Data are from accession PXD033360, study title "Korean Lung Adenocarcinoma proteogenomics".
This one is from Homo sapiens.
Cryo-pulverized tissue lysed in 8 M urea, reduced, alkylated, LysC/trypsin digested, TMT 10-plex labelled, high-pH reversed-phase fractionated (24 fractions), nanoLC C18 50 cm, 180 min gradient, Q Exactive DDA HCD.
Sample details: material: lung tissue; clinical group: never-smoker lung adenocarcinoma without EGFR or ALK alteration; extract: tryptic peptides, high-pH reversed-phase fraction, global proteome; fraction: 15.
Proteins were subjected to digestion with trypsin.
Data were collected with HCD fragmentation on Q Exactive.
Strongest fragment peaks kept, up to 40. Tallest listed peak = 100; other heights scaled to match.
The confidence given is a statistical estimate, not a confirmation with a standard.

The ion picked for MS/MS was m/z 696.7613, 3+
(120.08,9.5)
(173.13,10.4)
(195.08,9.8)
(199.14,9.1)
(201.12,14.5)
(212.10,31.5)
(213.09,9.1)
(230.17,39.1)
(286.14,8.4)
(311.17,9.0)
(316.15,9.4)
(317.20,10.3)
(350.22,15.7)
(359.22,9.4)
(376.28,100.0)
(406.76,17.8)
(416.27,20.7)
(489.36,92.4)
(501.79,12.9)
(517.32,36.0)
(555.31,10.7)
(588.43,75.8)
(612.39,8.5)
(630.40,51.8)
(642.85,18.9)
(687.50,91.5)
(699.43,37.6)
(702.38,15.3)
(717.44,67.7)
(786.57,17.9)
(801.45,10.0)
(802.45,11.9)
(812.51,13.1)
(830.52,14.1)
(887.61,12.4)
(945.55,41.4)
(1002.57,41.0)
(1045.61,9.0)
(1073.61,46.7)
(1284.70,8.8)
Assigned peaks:
376.28  y1
489.36  y2
588.43  y3
687.50  y4
786.57  y5
887.61  y6
317.20  b1
416.27  b2
517.32  b3
630.40  b4
717.44  b5
830.52  b6
945.55  b7
1002.57  b8
1073.61  b9
612.39  b4-H2O
699.43  b5-H2O
812.51  b6-H2O
1284.70  b11-H2O
1045.61  a9
173.13  internal VT-CO
199.14  internal VV
201.12  internal VT
286.14  internal LDG
316.15  internal SLD
230.17  intact tag
Candidate sequences:
#1 (+229.16)-SVTLSLDGAQTVVVIK(+229.16) | confident
Formula: C88[13C]8H168N20[15N]2O28 | Calculated mass: 2087.2608 Da | Share of listed intensity explained: 82% | Backbone bonds with an ion: 15 of 15 | Protein match: Mucin-5AC (MUC5AC, P98088) | Protein positions: 489-504 | Species: Homo sapiens | Neutral mass: 2087.262 Da | Residues whose order the peaks leave open: none